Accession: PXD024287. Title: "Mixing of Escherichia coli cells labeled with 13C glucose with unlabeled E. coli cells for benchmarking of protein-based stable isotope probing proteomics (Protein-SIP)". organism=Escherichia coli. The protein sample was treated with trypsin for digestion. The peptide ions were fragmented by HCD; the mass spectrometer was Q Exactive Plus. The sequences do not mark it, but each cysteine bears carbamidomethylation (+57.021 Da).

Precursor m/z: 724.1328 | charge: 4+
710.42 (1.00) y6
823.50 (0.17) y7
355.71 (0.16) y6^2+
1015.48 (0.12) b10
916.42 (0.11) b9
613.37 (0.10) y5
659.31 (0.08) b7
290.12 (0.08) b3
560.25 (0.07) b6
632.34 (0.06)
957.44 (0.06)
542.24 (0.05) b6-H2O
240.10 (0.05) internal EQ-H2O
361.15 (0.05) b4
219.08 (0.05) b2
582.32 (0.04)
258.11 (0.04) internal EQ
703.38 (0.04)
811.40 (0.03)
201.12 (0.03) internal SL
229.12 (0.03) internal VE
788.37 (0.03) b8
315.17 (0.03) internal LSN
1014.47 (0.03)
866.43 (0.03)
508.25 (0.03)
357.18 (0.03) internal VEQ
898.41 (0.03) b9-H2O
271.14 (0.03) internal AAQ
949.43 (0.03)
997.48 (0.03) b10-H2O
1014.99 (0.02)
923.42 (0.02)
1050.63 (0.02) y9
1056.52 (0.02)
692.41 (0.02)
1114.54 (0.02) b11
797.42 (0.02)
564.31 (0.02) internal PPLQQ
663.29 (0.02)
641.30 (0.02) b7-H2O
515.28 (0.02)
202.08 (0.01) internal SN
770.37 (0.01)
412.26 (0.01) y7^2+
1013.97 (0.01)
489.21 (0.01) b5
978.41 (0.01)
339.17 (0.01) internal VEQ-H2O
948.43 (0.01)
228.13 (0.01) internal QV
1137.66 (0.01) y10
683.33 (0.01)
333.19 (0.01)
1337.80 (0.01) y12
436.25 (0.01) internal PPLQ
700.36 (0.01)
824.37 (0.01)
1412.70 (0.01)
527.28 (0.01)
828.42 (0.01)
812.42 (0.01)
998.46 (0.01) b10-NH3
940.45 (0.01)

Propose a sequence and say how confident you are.
SMAAQAVEQVVEQGQSLSNILPPLQQK [very strong]

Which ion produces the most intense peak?
The m/z 710.42 peak is y6, meaning the last 6 residues (PPLQQK), charge 1+.

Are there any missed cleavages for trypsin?
Zero missed sites.

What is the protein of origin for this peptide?
Ribosomal RNA small subunit methyltransferase B (rsmB, Q8XEE5), residues 9 to 35.